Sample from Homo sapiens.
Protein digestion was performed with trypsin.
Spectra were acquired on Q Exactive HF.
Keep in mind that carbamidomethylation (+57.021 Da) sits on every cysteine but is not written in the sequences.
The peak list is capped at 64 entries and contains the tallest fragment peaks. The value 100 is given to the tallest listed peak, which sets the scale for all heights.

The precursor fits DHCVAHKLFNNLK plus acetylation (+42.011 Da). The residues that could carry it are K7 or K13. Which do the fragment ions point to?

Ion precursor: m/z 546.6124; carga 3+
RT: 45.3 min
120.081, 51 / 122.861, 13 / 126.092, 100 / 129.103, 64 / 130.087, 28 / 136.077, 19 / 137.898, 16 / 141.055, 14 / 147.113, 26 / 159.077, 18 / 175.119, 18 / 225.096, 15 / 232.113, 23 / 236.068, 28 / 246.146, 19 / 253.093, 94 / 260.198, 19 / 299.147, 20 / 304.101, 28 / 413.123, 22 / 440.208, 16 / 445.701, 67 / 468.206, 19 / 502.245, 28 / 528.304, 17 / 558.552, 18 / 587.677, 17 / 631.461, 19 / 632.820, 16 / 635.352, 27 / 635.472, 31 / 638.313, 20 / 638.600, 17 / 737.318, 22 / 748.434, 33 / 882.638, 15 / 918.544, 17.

Ion(s) b7++ at 445.701, b8++ at 502.245 and y6 at 748.434: match for K7, no match for K13. Answer: K7 (DHCVAHK(+42.01)LFNNLK).

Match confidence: 99%
Ion assignments:
m/z 120.08: immonium F
m/z 126.09: immonium K(ac)-NH3
m/z 129.10: y1-H2O
m/z 130.09: y1-NH3
m/z 147.11: y1
m/z 225.10: a2
m/z 253.09: b2
m/z 260.20: y2
m/z 413.12: b3
m/z 445.70: b7++
m/z 468.21: int. HCVA
m/z 502.25: b8++
m/z 528.30: y8++
m/z 635.35: y5
m/z 748.43: y6
m/z 918.54: y7